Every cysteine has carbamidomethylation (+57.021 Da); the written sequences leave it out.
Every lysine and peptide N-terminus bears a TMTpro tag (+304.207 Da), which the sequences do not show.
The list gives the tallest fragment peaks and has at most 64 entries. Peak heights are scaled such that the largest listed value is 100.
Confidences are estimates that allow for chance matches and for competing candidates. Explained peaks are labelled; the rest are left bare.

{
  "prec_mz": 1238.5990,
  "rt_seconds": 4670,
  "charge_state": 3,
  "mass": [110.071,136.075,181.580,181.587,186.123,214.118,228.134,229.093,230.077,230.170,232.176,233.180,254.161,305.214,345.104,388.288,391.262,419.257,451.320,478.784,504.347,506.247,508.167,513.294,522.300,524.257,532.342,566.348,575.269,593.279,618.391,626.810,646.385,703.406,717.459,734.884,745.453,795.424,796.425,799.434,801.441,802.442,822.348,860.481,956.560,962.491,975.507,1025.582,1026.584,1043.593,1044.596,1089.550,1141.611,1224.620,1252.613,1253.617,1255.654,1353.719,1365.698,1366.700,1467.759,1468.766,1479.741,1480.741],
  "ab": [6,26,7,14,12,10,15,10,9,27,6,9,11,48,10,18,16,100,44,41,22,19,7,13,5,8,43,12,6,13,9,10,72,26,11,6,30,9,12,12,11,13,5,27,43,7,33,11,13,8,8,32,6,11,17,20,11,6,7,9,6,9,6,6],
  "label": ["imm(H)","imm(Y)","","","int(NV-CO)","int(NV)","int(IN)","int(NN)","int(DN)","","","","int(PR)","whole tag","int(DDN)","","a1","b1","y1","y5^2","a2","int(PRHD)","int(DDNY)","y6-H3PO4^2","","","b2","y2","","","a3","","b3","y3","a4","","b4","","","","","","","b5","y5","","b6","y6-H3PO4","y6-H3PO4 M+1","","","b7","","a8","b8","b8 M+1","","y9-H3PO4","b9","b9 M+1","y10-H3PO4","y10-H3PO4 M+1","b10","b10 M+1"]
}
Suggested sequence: NINVDDNYINVDNNNINVNDS(ph)PRHDK (high)
PTMs: phosphorylation on S21
Elemental formula: C140[13C]14H244N43[15N]4O57P
Monoisotopic mass: 3712.7728 Da
Explained intensity: 79%
Bond coverage: 14 of 25
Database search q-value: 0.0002
Protein: Uncharacterized protein (PF3D7_1121100, Q8IIF6)
Location: 525-550
Protein's organism: Plasmodium falciparum

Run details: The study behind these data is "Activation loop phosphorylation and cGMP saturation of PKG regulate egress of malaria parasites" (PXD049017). Species of origin: Plasmodium falciparum 3D7. Conditions of this sample: strain: 3D7; material: schizonts; treatment: compound 2 for 2 h then washout for 15 min; extract: phosphopeptides (SMOAC TiO2 and Fe-NTA), high pH reversed-phase fraction; tmt mix: PKG-GFP control, pkg T695A and pkg T695E lines (rapamycin treated), 3 biological x 2 technical replicates; fraction: 4. The enzyme used for digestion was trypsin. Fragmentation was carried out by HCD, with Orbitrap Eclipse as the instrument.